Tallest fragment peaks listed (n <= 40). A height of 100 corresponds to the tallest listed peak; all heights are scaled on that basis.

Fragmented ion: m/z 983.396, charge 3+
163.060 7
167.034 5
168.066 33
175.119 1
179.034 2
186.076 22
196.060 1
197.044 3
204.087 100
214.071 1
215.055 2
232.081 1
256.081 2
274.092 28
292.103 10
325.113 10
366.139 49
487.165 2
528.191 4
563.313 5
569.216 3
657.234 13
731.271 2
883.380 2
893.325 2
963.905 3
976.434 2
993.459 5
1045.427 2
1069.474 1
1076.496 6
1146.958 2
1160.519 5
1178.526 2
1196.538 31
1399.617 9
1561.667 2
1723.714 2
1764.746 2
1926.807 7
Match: N[Glycan:HexNAc5Hex4NeuAc1]NSDISSTR
Probability: 90%
Elemental formula: C112H186N20O71; Calculated mass: 2947.1559 Da; Matched intensity: 80%; Precursor neutral mass: 2947.166 Da; Order not shown by the fragments: N1-D4, I5-T8
Marked peaks:
163.060 7 ?
167.034 5 ?
168.066 33 HexNAc-2H2O
175.119 1 y1
179.034 2 ?
186.076 22 HexNAc-H2O
196.060 1 ?
197.044 3 ?
204.087 100 HexNAc
214.071 1 ?
215.055 2 ?
232.081 1 ?
256.081 2 ?
274.092 28 NeuAc-H2O
292.103 10 NeuAc
325.113 10 ?
366.139 49 HexHexNAc
487.165 2 ?
528.191 4 Hex2HexNAc
563.313 5 y5
569.216 3 ?
657.234 13 HexHexNAcNeuAc
731.271 2 ?
883.380 2 ?
893.325 2 ?
963.905 3 ?
976.434 2 ?
993.459 5 Y0
1045.427 2 ?
1069.474 1 ?
1076.496 6 ?
1146.958 2 ?
1160.519 5 ?
1178.526 2 ?
1196.538 31 Y1
1399.617 9 Y2
1561.667 2 Y3
1723.714 2 Y4
1764.746 2 ?
1926.807 7 ?

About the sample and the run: Proteins digested either in solution (ISD) or by protein aggregation capture (PAC); optional plasma pretreatments coded SMSC and RPR; LC-MS/MS proteomics. Conditions of this sample: material: plasma. Digestion protease: trypsin. Ion dissociation was performed by HCD.